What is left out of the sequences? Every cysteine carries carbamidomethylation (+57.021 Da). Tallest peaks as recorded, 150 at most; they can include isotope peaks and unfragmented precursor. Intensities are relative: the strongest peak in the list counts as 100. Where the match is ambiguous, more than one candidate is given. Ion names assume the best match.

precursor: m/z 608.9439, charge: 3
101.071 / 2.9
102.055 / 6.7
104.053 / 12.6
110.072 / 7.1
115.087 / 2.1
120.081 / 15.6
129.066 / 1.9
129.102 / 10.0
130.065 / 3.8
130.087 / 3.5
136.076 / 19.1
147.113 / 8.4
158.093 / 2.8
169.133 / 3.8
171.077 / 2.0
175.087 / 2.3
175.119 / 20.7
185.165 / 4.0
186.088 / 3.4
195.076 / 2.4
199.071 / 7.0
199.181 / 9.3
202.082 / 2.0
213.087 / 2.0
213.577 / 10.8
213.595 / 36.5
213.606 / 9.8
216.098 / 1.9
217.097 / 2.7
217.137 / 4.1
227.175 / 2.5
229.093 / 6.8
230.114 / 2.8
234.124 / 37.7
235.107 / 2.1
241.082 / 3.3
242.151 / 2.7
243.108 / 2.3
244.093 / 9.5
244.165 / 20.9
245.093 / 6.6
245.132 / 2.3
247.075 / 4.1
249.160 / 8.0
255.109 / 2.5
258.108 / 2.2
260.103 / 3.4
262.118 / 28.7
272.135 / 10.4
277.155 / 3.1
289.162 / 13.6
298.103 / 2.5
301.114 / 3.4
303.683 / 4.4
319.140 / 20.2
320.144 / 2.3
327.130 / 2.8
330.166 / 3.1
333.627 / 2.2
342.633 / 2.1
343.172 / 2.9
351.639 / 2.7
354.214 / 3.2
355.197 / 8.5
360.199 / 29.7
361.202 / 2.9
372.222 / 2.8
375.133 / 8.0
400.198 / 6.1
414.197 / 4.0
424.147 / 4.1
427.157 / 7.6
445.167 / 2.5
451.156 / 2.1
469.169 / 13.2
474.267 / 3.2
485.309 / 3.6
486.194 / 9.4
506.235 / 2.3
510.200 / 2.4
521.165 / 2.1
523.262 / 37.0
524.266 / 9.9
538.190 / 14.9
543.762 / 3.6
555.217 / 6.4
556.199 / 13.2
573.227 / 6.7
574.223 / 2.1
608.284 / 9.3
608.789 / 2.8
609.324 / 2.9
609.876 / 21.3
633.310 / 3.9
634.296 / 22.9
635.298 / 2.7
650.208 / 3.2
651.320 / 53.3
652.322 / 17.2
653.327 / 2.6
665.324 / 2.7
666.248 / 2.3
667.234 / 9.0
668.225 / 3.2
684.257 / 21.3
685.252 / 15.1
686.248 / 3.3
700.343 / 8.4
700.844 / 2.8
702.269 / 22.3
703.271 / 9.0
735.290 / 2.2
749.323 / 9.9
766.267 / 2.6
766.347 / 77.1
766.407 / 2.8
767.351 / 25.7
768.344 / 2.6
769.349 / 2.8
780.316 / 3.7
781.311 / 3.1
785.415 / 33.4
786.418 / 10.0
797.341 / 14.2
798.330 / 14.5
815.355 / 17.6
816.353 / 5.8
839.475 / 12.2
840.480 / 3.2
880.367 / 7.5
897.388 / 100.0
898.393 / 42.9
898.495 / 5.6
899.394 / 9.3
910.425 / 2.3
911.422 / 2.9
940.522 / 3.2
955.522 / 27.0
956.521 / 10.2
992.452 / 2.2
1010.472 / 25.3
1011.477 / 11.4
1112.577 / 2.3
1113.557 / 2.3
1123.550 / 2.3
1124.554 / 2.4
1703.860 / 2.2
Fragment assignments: 101.071 is a1, 102.055 is Imm-E, 104.053 is Imm-M, 136.076 is Imm-Y, 158.093 is y1-NH3, 175.119 is y1, 186.088 is int(AN), 199.181 is int(LI-CO), 202.082 is int(NS), 216.098 is int(DQ-CO), 217.137 is int(IM-CO), 227.175 is int(LI), 229.093 is int(GGN), 230.114 is a2, 235.107 is int(YA), 241.082 is b2-NH3, 244.093 is int(DQ), 245.132 is int(IM), 247.075 is int(MD), 258.108 is b2, 272.135 is y2-NH3, 289.162 is y2, 298.103 is b3-NH3, 330.166 is int(SEL), 343.172 is y3-NH3, 360.199 is y3, 361.202 is y3 13C, 375.133 is int(MDQ), 469.169 is b5-NH3, 486.194 is b5, 506.235 is y4-NH3, 523.262 is y4, 524.266 is y4 13C, 555.217 is b6-H2O, 556.199 is b6-NH3, 573.227 is b6, 634.296 is y5-NH3, 635.298 is y5-NH3 13C, 651.320 is y5, 652.322 is y5 13C, 653.327 is y5 13C2, 684.257 is b7-H2O, 702.269 is b7, 703.271 is b7 13C, 749.323 is y6-NH3, 766.347 is y6, 767.351 is y6 13C, 797.341 is b8-H2O, 798.330 is b8-NH3, 815.355 is b8, 816.353 is b8 13C, 880.367 is y7-NH3, 897.388 is y7, 898.393 is y7 13C, 899.394 is y7 13C2, 910.425 is b9-H2O, 992.452 is y8-H2O, 1010.472 is y8, 1011.477 is y8 13C, 1123.550 is y9, 1124.554 is y9 13C
Sequence: QEGGNSELIMDQYANR [99%]
Mods: none
Formula: C74H117N23O29S
Theoretical neutral mass: 1823.8108 Da
Taxon: Homo sapiens
Neutral mass: 1823.810 Da

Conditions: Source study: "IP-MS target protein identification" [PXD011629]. Sample conditions: material: SDS-PAGE gel band of immunoprecipitate; treatment: immunoprecipitation with monoclonal antibody; extract: antibody pull-down, in-gel digest. The digest was prepared with trypsin. MS/MS fragmentation: HCD.